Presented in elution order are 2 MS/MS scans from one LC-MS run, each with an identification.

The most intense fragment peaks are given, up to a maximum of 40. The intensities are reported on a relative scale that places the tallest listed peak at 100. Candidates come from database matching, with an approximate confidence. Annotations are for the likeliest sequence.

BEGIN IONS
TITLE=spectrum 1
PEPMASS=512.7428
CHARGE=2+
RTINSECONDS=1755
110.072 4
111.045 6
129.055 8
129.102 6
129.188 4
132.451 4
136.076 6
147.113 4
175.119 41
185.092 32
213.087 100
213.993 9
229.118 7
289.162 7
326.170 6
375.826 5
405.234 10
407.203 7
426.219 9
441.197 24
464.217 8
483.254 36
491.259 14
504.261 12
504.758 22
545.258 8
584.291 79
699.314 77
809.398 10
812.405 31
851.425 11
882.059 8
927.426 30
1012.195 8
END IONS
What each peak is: 175.119 (y1 +R), 289.162 (y2 +N), 426.219 (y3 +H), 584.291 (y5 +AS), 699.314 (y6 +D), 812.405 (y7 +I), 927.426 (y8 +D), 464.217 (y8^2+), 213.087 (b2 +PD), 326.170 (b3 +I), 441.197 (b4 +D), 185.092 (a2), 229.118 (internal DI), 110.072 (imm(H))
Putative peptide: PDIDASHNR
Estimated confidence: almost certain, 99%

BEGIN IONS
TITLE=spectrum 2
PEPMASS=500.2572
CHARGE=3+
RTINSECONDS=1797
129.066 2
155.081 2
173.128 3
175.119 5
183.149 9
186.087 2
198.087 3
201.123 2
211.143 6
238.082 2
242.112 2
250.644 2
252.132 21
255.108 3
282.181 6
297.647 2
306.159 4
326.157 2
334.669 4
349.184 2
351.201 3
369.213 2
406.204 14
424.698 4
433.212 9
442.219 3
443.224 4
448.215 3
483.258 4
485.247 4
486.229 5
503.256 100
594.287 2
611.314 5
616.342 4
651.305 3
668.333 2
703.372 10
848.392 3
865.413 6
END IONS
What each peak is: 175.119 (y1 +R), 349.184 (y3 +SS), 406.204 (y4 +G), 503.256 (y5 +P), 252.132 (y5^2+), 616.342 (y6 +L), 703.372 (y7 +S), 211.143 (b2 +PL), 282.181 (b3 +A), 369.213 (b4 +S), 483.258 (b5 +N), 611.314 (b6 +Q), 668.333 (b7 +G), 485.247 (y5-H2O), 486.229 (y5-NH3), 351.201 (b4-H2O), 594.287 (b6-NH3), 651.305 (b7-NH3), 865.413 (b9-H2O), 183.149 (a2), 155.081 (internal PG), 173.128 (internal SL-CO), 186.087 (internal QG), 201.123 (internal SL), 242.112 (internal PGS)
Putative peptide: PLASNQGQSLPGSSR
Estimated confidence: almost certain, 99%

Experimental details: Source organism: Homo sapiens. Fragmentation | HCD.